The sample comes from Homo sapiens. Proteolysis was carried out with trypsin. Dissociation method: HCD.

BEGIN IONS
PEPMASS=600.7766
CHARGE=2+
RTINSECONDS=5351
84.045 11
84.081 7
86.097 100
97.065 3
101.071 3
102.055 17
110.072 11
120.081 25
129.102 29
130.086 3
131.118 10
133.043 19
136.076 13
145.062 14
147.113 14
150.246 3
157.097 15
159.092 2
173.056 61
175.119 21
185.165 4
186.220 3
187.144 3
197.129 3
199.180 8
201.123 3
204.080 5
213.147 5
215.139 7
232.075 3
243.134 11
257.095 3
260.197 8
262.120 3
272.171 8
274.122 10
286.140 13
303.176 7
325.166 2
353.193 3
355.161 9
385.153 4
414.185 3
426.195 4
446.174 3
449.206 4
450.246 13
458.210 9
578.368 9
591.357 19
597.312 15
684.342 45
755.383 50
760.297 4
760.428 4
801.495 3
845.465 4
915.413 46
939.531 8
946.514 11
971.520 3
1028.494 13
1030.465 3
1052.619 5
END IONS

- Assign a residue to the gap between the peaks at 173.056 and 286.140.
  They sit 113.084 apart, and that matches leucine or isoleucine (L/I) (residue mass 113.084).

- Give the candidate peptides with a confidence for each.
  [+43.0058]-ELC[+57.0215]ASFFQR, probability 99%

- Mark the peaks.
    175.119 y1
  303.176 y2
  450.246 y3
  597.312 y4
  684.342 y5
  755.383 y6
  915.413 y7
  458.210 y7(2+)
  1028.494 y8
  173.056 b1
  286.140 b2
  446.174 b3
  449.206 y7-18(2+)
  145.062 a1
  204.080 internal-C[+57.0215]A-28
  232.075 internal-C[+57.0215]A
  274.122 internal-LC[+57.0215]
  84.045 immonium E-18
  86.097 immonium L/I
  101.071 immonium Q
  102.055 immonium E
  120.081 immonium F
  133.043 immonium C(cam)

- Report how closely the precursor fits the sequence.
  m/z (calc) = 600.7769; error = -0.6 ppm.

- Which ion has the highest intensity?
  The peak at m/z 86.097 is assigned to immonium L/I, which represents the immonium ion of leucine or isoleucine.